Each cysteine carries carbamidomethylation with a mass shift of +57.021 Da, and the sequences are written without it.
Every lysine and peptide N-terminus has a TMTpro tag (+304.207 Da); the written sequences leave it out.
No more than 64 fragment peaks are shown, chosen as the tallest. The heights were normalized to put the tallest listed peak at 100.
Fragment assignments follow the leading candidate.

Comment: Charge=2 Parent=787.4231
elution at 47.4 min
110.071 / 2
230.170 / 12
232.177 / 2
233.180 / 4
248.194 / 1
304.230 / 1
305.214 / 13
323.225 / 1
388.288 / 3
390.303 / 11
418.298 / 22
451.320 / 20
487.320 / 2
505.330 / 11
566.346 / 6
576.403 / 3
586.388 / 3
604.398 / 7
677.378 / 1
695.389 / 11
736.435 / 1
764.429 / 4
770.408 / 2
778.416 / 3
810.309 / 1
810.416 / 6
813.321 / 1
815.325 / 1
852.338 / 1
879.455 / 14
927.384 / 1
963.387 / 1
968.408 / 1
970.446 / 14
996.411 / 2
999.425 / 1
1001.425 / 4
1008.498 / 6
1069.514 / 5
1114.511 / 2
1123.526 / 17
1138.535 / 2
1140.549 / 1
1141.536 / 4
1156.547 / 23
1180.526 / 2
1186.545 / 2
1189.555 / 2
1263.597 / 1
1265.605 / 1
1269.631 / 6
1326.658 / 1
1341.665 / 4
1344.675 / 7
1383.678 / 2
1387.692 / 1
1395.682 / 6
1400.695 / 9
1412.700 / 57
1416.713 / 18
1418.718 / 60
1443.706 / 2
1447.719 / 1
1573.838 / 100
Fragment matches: 451.320 y1 +K | 566.346 y2 +D | 695.389 y3 +E | 810.416 y4 +D | 970.446 y5 +C | 1069.514 y6 +V | 1156.547 y7 +S | 418.298 b1 +I | 505.330 b2 +S | 604.398 b3 +V | 764.429 b4 +C | 879.455 b5 +D | 1008.498 b6 +E | 1123.526 b7 +D | 677.378 y3-H2O | 1138.535 y7-H2O | 487.320 b2-H2O | 586.388 b3-H2O | 390.303 a1 | 576.403 a3 | 736.435 a4 | 778.416 p-H2O^2 | 1573.838 p | 305.214 intact tag
What it could be:
1) ISVCDEDK: high
Modifications: only the fixed ones | Molecular formula: C54[13C]14H114N12[15N]4O23S | Calculated monoisotopic mass: 1572.8315 Da | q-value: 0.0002

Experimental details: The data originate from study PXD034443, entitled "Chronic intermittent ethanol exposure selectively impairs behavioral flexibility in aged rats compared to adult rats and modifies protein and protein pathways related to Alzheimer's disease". Taxonomy: Rattus norvegicus. Conditions of this sample: material: hippocampus; time: young adult (8 weeks old at start); tmt mix: ethanol gavage and water gavage rats; fraction: 21. The peptides come from proteins digested with trypsin. Acquisition instrument: Q Exactive HF.